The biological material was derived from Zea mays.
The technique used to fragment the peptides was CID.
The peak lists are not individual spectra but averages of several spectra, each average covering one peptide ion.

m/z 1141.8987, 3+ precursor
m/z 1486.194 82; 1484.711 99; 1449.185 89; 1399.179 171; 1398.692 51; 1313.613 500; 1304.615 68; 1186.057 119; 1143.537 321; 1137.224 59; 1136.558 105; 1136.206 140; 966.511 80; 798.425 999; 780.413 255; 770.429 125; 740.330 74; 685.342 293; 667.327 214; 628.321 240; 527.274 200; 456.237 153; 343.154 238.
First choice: DQVIATGLPASPGAAVGQVVFTAEDAEAW(+15.99)HSQGK
P(correct): 60%
Matched peaks:
m/z 1486.194 82 unassigned; 1484.711 99 y_30²⁺; 1449.185 89 y_29²⁺; 1399.179 171 unassigned; 1398.692 51 unassigned; 1313.613 500 y_26²⁺; 1304.615 68 y_26-H2O²⁺; 1186.057 119 y_23²⁺; 1143.537 321 unassigned; 1137.224 59 unassigned; 1136.558 105 prec-NH3³⁺+i; 1136.206 140 prec-NH3³⁺; 966.511 80 b_10; 798.425 999 b_8; 780.413 255 b_8-H2O; 770.429 125 a_8; 740.330 74 y_6-H2O; 685.342 293 b_7; 667.327 214 b_7-H2O; 628.321 240 b_6; 527.274 200 b_5; 456.237 153 b_4; 343.154 238 b_3.